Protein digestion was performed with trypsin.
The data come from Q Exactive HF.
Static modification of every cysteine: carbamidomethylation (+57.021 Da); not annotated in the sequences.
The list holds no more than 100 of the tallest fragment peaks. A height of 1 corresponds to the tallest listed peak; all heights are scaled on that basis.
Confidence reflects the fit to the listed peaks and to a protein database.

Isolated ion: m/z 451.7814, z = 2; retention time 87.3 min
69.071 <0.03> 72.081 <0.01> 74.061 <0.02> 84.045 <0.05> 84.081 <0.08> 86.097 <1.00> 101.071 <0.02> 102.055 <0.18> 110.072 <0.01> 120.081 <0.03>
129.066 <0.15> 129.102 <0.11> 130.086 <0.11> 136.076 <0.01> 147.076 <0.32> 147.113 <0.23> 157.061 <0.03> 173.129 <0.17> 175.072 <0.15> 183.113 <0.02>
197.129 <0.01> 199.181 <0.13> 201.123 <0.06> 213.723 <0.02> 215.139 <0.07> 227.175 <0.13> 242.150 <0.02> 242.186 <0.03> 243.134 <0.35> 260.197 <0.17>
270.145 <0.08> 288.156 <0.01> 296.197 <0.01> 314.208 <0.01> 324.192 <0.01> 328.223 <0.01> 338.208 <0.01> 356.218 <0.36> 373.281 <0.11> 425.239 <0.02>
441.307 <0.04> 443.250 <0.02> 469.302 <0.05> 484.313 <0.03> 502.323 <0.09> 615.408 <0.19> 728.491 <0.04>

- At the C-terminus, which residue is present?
  K, lysine.

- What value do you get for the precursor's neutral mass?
  The value is 901.548 Da, the product of (m/z − 1.00728) and 2.

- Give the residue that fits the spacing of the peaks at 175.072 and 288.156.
  For a gap of 113.084, the match is leucine or isoleucine (L/I), with residue mass 113.084.

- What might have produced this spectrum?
  SSILELIK (99%)

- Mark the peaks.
  147.113 y1, 260.197 y2, 373.281 y3, 502.323 y4, 615.408 y5, 728.491 y6, 175.072 b2, 288.156 b3, 129.102 y1-H2O, 130.086 y1-NH3, 242.186 y2-H2O, 484.313 y4-H2O, 157.061 b2-H2O, 270.145 b3-H2O, 147.076 a2, 173.129 int(SI-CO), 183.113 int(SI-H2O), 199.181 int(IL-CO), 201.123 int(SI), 215.139 int(LE-CO), 227.175 int(IL), 243.134 int(LE), 296.197 int(SIL-H2O), 314.208 int(SIL), 338.208 int(ILE-H2O), 356.218 int(ILE), 443.250 int(SILE), 469.302 int(ILEL), 84.045 Imm-E-H2O, 84.081 Imm-K-NH3, 86.097 Imm-L/I, 102.055 Imm-E